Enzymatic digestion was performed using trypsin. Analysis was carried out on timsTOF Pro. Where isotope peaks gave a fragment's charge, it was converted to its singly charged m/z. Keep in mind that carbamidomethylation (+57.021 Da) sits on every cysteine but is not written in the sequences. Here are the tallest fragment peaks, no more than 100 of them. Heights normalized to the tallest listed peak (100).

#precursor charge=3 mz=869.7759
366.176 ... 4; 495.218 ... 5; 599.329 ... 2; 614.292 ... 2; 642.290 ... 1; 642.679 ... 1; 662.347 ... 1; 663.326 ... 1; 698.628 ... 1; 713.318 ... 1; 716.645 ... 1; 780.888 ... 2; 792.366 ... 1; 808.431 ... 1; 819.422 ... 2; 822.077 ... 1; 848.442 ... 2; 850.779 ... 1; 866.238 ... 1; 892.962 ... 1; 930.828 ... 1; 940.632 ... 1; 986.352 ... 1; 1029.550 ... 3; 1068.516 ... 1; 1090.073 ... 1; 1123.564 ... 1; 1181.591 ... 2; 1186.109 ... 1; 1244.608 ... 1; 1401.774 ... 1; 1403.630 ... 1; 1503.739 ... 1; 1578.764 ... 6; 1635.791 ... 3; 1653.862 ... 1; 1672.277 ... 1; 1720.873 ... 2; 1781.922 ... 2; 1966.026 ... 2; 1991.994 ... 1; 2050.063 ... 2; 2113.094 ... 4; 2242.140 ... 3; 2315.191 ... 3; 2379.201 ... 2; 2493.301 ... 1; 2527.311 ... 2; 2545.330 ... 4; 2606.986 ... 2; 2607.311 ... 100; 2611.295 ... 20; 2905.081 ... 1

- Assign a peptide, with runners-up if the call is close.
  DLHEFALQNLM[Oxidation]HIGPLYPHAFK
Certainty: firm

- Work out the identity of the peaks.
  y5 at 599.329 | y9 at 1029.550 | y14 at 1653.862 | y15 +Q at 1781.922 | y17 +AL at 1966.026 | y18 +F at 2113.094 | y19 +E at 2242.140 | y20 +H at 2379.201 | b3 +DLH at 366.176 | b4 +E at 495.218 | b5 +F at 642.290 | b6 +A at 713.318 | b9 +LQN at 1068.516 | b10 +L at 1181.591 | b13 +M[Oxidation]HI at 1578.764 | b14 +G at 1635.791 | y20-CH4SO at 2315.191 | b13-H2O 2+ at 780.888 | b17-NH3 at 1991.994 | a5 at 614.292 | p-CH4SO 3+ at 848.442 | p at 2607.311

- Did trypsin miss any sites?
  No missed cleavages.